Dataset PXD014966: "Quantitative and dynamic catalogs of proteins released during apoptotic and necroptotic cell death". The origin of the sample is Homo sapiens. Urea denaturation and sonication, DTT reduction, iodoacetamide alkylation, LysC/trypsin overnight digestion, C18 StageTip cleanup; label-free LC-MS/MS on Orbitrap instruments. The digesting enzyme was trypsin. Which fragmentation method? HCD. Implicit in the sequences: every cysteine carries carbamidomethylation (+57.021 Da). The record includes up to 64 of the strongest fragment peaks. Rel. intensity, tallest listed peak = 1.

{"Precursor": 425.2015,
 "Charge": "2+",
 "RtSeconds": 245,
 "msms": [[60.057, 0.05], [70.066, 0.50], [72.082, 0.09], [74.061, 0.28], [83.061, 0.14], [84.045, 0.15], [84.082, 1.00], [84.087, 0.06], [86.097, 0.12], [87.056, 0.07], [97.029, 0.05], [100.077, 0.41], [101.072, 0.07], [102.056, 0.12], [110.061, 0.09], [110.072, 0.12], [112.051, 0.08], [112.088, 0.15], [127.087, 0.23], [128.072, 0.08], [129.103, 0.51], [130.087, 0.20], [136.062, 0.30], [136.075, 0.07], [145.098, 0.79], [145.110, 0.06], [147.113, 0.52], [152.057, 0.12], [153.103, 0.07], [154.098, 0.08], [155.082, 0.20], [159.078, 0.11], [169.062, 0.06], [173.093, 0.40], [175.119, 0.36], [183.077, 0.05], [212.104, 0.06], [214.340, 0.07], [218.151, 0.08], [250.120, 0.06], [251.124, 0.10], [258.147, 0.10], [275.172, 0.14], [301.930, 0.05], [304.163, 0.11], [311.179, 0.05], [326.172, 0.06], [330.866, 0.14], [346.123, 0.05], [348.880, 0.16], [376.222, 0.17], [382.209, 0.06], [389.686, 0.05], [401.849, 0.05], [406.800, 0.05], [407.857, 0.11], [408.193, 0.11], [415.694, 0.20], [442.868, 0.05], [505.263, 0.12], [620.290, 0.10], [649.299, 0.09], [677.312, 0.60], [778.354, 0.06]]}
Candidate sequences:
  ATGDETGAK (confident)
PTMs: none
Molecular formula: C33H56N10O16
Theoretical neutral mass: 848.3876 Da
Precursor error: +1.0 ppm
Intensity explained: 53%
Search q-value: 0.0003
From protein: Small ribosomal subunit protein eS1 (RPS3A, P61247)
Residues: 241-249
Protein's organism: Homo sapiens
Observed mass: 848.388 Da
Order not fixed by the main ion series: none
Ions assigned: 74.061 [T immonium], 84.045 [E-18 immonium], 84.082 [K-17 immonium], 102.056 [E immonium], 129.103 [y1-18], 130.087 [y1-17], 145.098 [a2], 147.113 [y1], 155.082 [b2-18], 173.093 [b2], 212.104 [b3-18], 218.151 [y2], 258.147 [y3-17], 275.172 [y3], 346.123 [int DET], 376.222 [y4], 389.686 [y8(2+)], 505.263 [y5], 620.290 [y6], 677.312 [y7], 778.354 [y8]